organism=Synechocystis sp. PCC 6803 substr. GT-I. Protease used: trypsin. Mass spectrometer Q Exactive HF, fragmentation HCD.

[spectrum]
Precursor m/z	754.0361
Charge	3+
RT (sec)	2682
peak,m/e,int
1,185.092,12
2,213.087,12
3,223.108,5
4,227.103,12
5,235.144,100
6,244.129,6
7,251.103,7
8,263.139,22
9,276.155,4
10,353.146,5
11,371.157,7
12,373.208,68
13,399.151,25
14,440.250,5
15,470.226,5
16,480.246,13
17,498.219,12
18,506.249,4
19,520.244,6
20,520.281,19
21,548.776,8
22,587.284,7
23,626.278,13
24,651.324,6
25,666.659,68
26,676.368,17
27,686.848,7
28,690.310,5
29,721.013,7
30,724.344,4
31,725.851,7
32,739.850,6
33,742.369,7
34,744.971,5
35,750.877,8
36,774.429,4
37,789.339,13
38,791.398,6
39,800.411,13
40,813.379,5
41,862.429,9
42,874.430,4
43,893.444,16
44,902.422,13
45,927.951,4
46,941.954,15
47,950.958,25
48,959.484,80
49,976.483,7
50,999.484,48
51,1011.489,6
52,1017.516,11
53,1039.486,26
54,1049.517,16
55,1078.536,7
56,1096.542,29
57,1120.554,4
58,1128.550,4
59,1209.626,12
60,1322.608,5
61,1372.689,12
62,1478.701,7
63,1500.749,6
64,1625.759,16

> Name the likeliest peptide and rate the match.
VYPS(fo)GEVQYLHPADGVFPEK
Confidence in the match: fairly high, 90%
Could also be: none found

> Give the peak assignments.
185.092 [internal-PS(fo)-CO], 213.087 [internal-PS(fo)], 227.103 [internal-PE], 235.144 [a2], 263.139 [b2], 276.155 [y2], 373.208 [y3], 399.151 [internal-PS(fo)GE], 480.246 [y9^2+], 498.219 [internal-PS(fo)GEV], 520.244 [internal-EVQY], 520.281 [y4], 548.776 [y10^2+], 587.284 [internal-PADGVF], 626.278 [internal-PS(fo)GEVQ], 666.659 [y18^3+], 676.368 [y6], 686.848 [y12^2+], 721.013 [y19^3+], 742.369 [y13-NH3^2+], 750.877 [y13^2+], 791.398 [y7], 800.411 [y14^2+], 862.429 [y8], 893.444 [y16^2+], 941.954 [y17-H2O^2+], 950.958 [y17^2+], 959.484 [y9], 999.484 [y18^2+], 1078.536 [y10-H2O], 1096.542 [y10], 1209.626 [y11], 1372.689 [y12], 1500.749 [y13]